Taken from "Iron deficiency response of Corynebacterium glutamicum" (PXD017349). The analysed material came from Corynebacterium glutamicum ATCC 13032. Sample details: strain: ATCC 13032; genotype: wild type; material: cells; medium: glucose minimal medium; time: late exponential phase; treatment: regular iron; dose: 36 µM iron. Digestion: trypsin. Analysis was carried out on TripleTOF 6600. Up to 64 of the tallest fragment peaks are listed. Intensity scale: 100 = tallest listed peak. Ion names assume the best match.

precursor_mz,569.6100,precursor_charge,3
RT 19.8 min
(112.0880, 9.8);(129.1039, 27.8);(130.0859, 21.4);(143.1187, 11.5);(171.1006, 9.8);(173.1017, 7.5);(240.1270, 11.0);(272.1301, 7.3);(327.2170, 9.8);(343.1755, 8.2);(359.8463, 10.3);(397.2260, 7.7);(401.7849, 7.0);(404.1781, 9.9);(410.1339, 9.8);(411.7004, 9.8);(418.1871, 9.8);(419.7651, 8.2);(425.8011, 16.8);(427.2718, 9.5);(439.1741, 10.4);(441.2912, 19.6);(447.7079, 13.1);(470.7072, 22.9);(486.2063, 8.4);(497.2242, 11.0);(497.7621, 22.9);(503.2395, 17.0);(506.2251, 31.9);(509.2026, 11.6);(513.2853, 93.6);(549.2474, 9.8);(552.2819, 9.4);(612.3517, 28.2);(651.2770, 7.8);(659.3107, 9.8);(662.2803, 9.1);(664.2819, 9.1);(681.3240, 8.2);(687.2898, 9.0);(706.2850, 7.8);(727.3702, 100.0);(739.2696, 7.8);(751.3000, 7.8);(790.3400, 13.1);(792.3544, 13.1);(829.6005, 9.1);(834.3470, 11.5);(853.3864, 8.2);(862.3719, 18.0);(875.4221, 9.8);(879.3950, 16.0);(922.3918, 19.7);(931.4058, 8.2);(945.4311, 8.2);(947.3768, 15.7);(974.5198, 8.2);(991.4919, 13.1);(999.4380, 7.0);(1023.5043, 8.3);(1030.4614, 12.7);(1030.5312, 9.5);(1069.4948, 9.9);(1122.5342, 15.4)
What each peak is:
mz,ion
792.3544,y6+
879.3950,y7+ +S
327.2170,b3+ +GIR
513.2853,b5+ +AD
612.3517,b6+ +V
727.3702,b7+ +D
1030.4614,b10+ +TSD
130.0859,y1-NH3+
862.3719,y7-NH3+
143.1187,a2+
112.0880,imm(R-NH3)
Ranking:
1. GIRADVDTSDDRMQK [0.99]
Modifications: none; Calculated monoisotopic mass: 1705.8053 Da; Intensity explained: 35%; Bonds covered: 7 of 14; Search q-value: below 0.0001; Taxon: Corynebacterium glutamicum